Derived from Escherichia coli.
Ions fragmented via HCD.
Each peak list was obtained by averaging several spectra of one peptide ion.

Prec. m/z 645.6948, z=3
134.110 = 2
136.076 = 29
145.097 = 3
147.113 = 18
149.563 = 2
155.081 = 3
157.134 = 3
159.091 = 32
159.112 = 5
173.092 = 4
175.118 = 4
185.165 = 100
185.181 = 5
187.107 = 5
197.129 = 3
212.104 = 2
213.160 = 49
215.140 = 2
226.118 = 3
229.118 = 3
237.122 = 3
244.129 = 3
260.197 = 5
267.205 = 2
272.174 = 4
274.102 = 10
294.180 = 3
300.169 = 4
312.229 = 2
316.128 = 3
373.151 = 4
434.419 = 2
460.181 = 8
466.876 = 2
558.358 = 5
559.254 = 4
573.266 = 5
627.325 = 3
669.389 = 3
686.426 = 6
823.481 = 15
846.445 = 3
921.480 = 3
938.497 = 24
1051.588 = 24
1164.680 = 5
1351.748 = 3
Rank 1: VIVSGEWLLN[Deamidated]HQGQLIK (99%)
Monoisotopic mass: 1934.0625 Da
Protein: Intermembrane transport lipoprotein PqiC (pqiC, P0AB10)
Position in protein: 131-147
Stretches of unproven order: V1-I2, S4-W7, G13-L15
Peak identities:
185.165 a2+
213.160 b2+
159.091 immonium W
938.497 y8+
1051.588 y9+
147.113 y1+
823.481 y7+
274.102 internal-SGE
460.181 internal-SGEW
686.426 y6+
558.358 y5+
1164.680 y10+
159.112 internal-VS-CO
187.107 internal-VS
260.197 y2+
272.174 internal-WL-CO
373.151 internal-GEW
300.169 internal-WL
316.128 internal-EW
226.118 internal-VSG-H2O
244.129 internal-VSG
229.118 internal-LN[Deamidated]
921.480 y8-NH3+
669.389 y6-NH3+
312.229 b3+